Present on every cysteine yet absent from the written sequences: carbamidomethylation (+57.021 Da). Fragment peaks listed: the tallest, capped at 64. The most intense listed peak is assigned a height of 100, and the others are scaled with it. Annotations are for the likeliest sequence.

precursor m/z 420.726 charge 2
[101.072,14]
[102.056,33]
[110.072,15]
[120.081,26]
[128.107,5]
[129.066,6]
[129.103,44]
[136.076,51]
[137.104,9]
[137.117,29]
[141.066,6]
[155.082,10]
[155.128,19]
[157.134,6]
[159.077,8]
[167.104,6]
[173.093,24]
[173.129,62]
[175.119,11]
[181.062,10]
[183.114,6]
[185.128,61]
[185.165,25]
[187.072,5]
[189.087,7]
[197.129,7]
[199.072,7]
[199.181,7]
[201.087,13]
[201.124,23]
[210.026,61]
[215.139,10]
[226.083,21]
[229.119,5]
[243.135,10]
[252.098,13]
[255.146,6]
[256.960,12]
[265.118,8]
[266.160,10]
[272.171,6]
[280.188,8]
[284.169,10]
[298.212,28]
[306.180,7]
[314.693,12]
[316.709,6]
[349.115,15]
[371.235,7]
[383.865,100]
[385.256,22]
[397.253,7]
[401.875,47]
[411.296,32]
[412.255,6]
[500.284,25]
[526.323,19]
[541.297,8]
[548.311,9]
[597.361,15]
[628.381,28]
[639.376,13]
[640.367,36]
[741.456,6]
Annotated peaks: 185.128: y1; 102.056: a1; 411.296: y3; 298.212: y2; 226.083: b2-H2O; 526.323: y4; 597.361: y5
Likeliest peptide: ENADIIR(+10.01) (0.99)
Modifications: a heavy SILAC label on R7 | Elemental formula: C28[13C]6H59N7[15N]4O13 | Calculated mass: 839.4377 Da | Intensity explained: 18% | Bond coverage: 5 of 6 | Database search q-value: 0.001 | Stretches of unproven order: E1-N2

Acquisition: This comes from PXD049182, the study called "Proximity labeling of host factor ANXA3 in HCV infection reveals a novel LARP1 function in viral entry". Experimental condition: organism: Homo sapiens; hepatitis C virus; strain: Huh7.5; material: cell lysate streptavidin pull-down; extract: biotinylated proteins, streptavidin enrichment, in-gel trypsin digest. The protease here was trypsin. Instrument: Q Exactive (fragmentation by HCD).